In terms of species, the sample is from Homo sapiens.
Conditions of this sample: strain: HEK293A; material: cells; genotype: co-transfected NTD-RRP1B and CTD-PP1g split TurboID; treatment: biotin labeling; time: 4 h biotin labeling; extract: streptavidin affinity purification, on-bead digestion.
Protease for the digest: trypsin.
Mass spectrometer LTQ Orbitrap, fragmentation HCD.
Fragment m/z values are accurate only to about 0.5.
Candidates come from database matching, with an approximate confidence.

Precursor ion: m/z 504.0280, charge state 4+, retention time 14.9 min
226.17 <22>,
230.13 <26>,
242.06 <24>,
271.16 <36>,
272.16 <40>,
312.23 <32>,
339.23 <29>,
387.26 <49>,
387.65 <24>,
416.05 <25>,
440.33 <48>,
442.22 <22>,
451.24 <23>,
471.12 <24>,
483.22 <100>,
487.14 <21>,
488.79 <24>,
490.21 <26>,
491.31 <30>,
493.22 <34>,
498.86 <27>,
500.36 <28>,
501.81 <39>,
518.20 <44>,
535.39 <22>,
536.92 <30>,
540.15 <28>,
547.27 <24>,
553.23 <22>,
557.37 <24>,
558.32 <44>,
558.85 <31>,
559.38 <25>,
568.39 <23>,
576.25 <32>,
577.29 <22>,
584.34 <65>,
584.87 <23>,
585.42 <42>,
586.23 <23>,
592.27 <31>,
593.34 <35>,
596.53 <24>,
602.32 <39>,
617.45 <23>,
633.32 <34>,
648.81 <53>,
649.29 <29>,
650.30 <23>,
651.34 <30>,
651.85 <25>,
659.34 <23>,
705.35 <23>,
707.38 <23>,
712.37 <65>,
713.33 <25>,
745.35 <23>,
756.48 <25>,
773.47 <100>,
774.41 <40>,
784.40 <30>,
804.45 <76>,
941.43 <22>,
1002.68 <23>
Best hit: RNPDTQWITKPVHKHR, probability 99%
PTMs: none | Molecular formula: C89H141N31O23 | Monoisotopic mass: 2012.0817 Da | Explained intensity: 35% | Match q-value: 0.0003 | Protein match: Large ribosomal subunit protein eL15 (RPL15, P61313) | Taxon: Homo sapiens | Observed mass: 2012.083 Da | Order taken from the database: R1-N2, P3-D4, T9-K10, P11-H13, H15-R16
What each peak is: 242.06 b4^2, 271.16 b2, 312.23 y2, 387.26 y6^2, 440.33 y3, 483.22 b4, 501.81 y8^2, 558.32 y9^2, 584.34 b5, 651.34 y10^2, 712.37 b6, 713.33 b6 M+1, 756.48 y6-17, 773.47 y6, 774.41 y6 M+1, 1002.68 y8